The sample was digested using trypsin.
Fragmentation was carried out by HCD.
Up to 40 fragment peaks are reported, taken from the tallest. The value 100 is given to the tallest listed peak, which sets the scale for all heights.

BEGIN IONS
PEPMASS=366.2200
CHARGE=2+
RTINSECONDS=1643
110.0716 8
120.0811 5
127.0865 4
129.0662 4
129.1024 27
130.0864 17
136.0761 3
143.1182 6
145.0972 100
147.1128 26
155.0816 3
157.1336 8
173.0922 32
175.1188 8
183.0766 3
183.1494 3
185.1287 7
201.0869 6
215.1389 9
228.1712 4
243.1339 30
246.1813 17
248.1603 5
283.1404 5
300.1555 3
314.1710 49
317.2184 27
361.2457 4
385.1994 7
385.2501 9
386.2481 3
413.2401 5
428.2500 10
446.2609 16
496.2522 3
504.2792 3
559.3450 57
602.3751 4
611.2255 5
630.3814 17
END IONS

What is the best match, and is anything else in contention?
TALEAVK - confident, 99%

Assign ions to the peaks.
a2 = 145.0972; y5 = 559.3450; ALE internal = 314.1710; b2 = 173.0922; LE internal = 243.1339; y3 = 317.2184; y1-H2O = 129.1024; y1 = 147.1128; y6 = 630.3814; y1-NH3 = 130.0864; y2 = 246.1813; y4 = 446.2609; y4-H2O = 428.2500; LE-CO internal = 215.1389; AL-CO internal = 157.1336; AL internal = 185.1287; EA internal = 201.0869; LEAV internal = 413.2401; y2-H2O = 228.1712; b2-H2O = 155.0816; EA-H2O internal = 183.0766; EAV internal = 300.1555

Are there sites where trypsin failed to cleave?
None were missed.

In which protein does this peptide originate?
Leucine-rich repeat and calponin homology domain-containing protein 4 (LRCH4, O75427), residues 637 to 643.